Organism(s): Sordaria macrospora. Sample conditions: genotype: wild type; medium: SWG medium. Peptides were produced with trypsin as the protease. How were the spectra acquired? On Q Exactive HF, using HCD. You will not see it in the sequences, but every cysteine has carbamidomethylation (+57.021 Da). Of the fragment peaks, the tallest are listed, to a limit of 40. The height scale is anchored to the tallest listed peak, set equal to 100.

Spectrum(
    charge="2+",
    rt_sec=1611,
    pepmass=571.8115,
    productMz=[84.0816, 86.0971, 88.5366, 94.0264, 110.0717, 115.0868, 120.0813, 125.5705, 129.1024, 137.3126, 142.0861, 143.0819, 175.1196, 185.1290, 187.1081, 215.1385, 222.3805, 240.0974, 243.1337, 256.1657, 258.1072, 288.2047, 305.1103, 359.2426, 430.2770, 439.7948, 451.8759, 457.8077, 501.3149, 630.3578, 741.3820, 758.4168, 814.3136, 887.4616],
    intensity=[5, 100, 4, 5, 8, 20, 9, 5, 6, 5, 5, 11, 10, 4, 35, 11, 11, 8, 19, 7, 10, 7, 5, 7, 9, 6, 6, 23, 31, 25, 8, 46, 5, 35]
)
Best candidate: AALEQEAAALR
How sure: confident, 99%
Modifications: none
Precursor error: -0.6 ppm
Cleavages seen: 9 of 10
Protein: GYF domain-containing protein (SMACR_07280, A0A8S8ZI36)
Position in protein: 1203-1213
Protein's organism: Sordaria macrospora
Fragment assignments: y1 = 175.1196 | y2 = 288.2047 | y3 = 359.2426 | y4 = 430.2770 | y5 = 501.3149 | y6 = 630.3578 | y7 = 758.4168 | y8 = 887.4616 | b2 = 143.0819 | b3 = 256.1657 | a2 = 115.0868 | internal AL = 185.1290 | internal LE-CO = 215.1385 | internal EQ-H2O = 240.0974 | internal LE = 243.1337 | internal EQ = 258.1072 | L/I immonium = 86.0971